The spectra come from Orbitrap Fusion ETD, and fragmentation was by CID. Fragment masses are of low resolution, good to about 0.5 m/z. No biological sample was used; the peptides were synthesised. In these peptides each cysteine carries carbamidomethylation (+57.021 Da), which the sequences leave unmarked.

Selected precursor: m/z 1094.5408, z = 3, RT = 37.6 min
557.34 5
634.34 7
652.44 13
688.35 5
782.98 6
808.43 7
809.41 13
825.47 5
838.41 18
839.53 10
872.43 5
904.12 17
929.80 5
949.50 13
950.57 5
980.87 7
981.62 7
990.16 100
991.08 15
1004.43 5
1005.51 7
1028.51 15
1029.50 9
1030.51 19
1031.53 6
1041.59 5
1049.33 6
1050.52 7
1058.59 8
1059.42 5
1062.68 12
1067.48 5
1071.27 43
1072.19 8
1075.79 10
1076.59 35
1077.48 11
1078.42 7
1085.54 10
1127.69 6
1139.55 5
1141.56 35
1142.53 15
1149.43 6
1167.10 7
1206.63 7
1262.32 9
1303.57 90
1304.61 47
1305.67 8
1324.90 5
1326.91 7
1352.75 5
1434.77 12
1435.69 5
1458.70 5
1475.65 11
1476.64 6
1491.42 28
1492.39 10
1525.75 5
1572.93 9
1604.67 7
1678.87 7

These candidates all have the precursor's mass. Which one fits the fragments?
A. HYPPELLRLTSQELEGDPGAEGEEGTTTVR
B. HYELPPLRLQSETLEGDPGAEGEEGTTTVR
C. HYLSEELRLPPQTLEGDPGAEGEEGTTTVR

C; HYLSEELRLPPQTLEGDPGAEGEEGTTTVR.

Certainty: 0.99
Fragment ions: 634.34 (y6) | 652.44 (y13^2) | 782.98 (b13^2) | 872.43 (b7) | 904.12 (b15^2) | 949.50 (y9) | 950.57 (y9+i) | 990.16 (b17^2) | 1028.51 (b8) | 1029.50 (b8+i) | 1071.27 (y21^2) | 1127.69 (y22^2) | 1141.56 (b9) | 1142.53 (b9+i) | 1149.43 (y11) | 1167.10 (b21^2) | 1206.63 (y12) | 1262.32 (y24^2) | 1303.57 (y13) | 1304.61 (y13+i) | 1326.91 (y25^2) | 1434.77 (y27^2) | 1475.65 (y15) | 1476.64 (y15+i) | 1491.42 (y28^2) | 1572.93 (y29^2) | 1604.67 (y16)